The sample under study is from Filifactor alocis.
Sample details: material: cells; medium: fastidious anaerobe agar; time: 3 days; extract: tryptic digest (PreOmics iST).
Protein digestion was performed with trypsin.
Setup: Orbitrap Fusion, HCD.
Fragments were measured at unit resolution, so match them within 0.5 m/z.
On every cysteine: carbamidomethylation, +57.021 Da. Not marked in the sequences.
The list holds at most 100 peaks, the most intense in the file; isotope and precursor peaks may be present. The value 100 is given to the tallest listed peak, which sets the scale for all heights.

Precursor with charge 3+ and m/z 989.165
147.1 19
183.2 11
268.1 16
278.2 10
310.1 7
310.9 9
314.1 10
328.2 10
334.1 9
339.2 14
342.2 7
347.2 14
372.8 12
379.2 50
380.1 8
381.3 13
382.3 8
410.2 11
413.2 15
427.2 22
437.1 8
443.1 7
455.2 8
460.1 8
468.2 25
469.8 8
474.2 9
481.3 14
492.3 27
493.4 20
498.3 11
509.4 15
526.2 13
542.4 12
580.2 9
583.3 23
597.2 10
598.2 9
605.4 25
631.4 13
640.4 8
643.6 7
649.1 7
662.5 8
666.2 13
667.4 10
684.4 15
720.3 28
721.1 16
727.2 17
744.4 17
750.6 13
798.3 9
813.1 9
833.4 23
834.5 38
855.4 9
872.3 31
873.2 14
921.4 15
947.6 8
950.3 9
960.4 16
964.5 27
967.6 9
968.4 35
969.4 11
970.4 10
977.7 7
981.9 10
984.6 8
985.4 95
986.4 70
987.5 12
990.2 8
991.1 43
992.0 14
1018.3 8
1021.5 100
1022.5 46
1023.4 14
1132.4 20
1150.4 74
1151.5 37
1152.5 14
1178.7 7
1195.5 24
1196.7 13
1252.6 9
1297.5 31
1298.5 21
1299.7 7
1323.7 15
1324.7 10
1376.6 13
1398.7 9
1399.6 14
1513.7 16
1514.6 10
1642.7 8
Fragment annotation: 147.1 is y1 +K | 278.2 is y2 +M | 379.2 is y3 +T | 492.3 is y4 +L | 605.4 is y5 +L | 720.3 is y6 +D | 833.4 is y7 +I | 964.5 is y8 +M | 1021.5 is y9 +G | 1150.4 is y10 +E | 1297.5 is y11 +F | 649.1 is y11++ | 1398.7 is y12 +T | 1513.7 is y13 +D | 1642.7 is y14 +E | 427.2 is b5 | 526.2 is b6 +V | 597.2 is b7 +A | 744.4 is b8 +M[+15.9949] | 872.3 is b9 +Q | 985.4 is b10 +L | 1195.5 is b12 +PI | 1252.6 is b13 +G | 1323.7 is b14 +A | 662.5 is b14++ | 474.2 is y4-H2O | 947.6 is y8-NH3 | 1132.4 is y10-H2O | 580.2 is b7-NH3 | 855.4 is b9-NH3 | 968.4 is b10-NH3 | 1178.7 is b12-NH3 | 328.2 is a4 | 498.3 is a6 | 727.2 is b8-NH3 or b15++ | 380.1 is y3 isotope | 721.1 is y6 isotope | 873.2 is b9 isotope | 969.4 is b10-NH3 isotope | 986.4 is b10 isotope | 1022.5 is y9 isotope | 1151.5 is y10 isotope | 1298.5 is y11 isotope | 1324.7 is b14 isotope | 1514.6 is y13 isotope
Putative peptide: LGANAVAM[+15.9949]QLPIGAEDTFEGMIDLLTMK
Confidence in the match: 0.99
Other possibilities: none found
Calculated mass: 2964.4647 Da; Explained intensity: 61%; Cleavages seen: 22 of 27; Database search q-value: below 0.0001; Protein match: Elongation factor G (fusA, D6GR12); Protein positions: 155-182; Taxon: Filifactor alocis